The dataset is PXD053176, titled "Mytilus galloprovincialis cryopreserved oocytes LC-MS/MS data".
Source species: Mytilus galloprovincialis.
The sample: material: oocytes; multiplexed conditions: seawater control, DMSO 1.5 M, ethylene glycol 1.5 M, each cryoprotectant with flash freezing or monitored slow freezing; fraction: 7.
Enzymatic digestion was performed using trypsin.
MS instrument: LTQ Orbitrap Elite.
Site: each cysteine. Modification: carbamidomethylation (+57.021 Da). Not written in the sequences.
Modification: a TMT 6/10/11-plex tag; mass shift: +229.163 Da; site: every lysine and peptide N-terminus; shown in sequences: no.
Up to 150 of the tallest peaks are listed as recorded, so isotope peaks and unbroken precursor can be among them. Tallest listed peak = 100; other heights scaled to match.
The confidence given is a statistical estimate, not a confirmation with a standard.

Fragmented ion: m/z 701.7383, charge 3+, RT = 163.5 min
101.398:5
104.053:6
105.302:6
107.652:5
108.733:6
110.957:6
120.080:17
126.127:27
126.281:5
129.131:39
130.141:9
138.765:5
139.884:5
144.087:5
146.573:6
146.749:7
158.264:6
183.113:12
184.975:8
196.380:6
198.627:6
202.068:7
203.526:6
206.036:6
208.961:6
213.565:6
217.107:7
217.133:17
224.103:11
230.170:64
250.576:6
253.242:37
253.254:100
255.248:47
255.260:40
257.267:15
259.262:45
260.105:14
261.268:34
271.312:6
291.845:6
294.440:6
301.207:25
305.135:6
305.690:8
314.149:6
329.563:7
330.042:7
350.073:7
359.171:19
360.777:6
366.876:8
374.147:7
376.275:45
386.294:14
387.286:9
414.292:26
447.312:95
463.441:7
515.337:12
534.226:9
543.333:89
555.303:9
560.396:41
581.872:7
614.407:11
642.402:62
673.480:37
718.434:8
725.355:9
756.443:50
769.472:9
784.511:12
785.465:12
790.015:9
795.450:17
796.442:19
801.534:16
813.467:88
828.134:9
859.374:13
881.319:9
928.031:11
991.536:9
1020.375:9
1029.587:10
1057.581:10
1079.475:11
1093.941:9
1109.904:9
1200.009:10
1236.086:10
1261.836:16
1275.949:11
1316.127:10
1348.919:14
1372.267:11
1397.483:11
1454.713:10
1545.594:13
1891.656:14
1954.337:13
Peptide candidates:
1. ALEVNGPFNMQLIAK - high
Mods: only the fixed ones; Explained intensity: 51%; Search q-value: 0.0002; Source protein: Multifunctional protein CAD (MGAL_10B027327, A0A8B6FPV1); Location: 436-450
Ions assigned: 376.275 (y1) | 447.312 (y2) | 560.396 (y3) | 673.480 (y4) | 801.534 (y5) | 301.207 (b1) | 414.292 (b2) | 543.333 (b3) | 642.402 (b4) | 756.443 (b5) | 813.467 (b6) | 1057.581 (b8) | 784.511 (y5-NH3) | 1029.587 (y7-NH3) | 795.450 (b6-H2O) | 796.442 (b6-NH3) | 386.294 (a2) | 515.337 (a3) | 614.407 (a4) | 785.465 (a6) | 260.105 (MQ internal) | 359.171 (PFN internal) | 374.147 (NMQ internal) | 104.053 (M immonium) | 120.080 (F immonium) | 230.170 (whole tag) | 126.127 (reporter ion) | 129.131 (reporter ion) | 130.141 (reporter ion)